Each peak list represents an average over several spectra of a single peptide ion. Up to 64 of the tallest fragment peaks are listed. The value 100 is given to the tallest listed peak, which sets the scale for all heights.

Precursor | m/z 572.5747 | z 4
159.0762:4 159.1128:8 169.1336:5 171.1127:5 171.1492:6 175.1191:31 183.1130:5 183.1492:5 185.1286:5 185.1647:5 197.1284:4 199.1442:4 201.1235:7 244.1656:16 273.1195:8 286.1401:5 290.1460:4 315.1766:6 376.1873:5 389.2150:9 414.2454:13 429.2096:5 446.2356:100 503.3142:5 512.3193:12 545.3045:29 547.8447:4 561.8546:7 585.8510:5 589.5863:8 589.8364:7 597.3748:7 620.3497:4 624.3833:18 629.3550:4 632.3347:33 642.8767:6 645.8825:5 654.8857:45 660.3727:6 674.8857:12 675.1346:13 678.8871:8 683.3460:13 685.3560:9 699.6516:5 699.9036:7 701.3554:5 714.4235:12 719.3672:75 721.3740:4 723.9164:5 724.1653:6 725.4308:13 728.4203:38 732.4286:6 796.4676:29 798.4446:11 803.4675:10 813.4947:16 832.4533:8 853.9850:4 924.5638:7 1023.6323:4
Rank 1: SARVPITAKVVADFLSSVGVDR
Certainty: 0.99
Theoretical neutral mass: 2286.2696 Da | Share of listed intensity explained: 72% | Bonds covered: 19 of 21 | Source protein: Ribose-phosphate pyrophosphokinase (prs, P0A717) | Organism: Escherichia coli | Order not fixed by the main ion series: S1-A2, P5-I6
Explained peaks: 446.2356 y4, 719.3672 y7, 654.8857 b13++, 728.4203 b14++, 632.3347 y6, 175.1191 y1, 796.4676 b8, 545.3045 y5, 624.3833 b6, 725.4308 b7, 414.2454 b4, 512.3193 b10++, 389.2150 y3, 273.1195 y2-NH3, 832.4533 y8, 597.3748 b12++, 201.1235 LS internal, 924.5638 b9, 561.8546 b11++, 171.1492 VV-CO internal, 315.1766 b3, 701.3554 y7-H2O, 503.3142 b10-H2O++, 169.1336 VP-CO internal, 183.1130 LS-H2O internal, 171.1127 VA internal, 376.1873 DFL internal, 645.8825 b13-H2O++, 429.2096 y4-NH3, 286.1401 VAD internal, 1023.6323 b10, 290.1460 y2, 197.1284 VP internal, 199.1442 VV internal, 159.0762 b2

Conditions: The material is from Escherichia coli. Peptides were fragmented with HCD.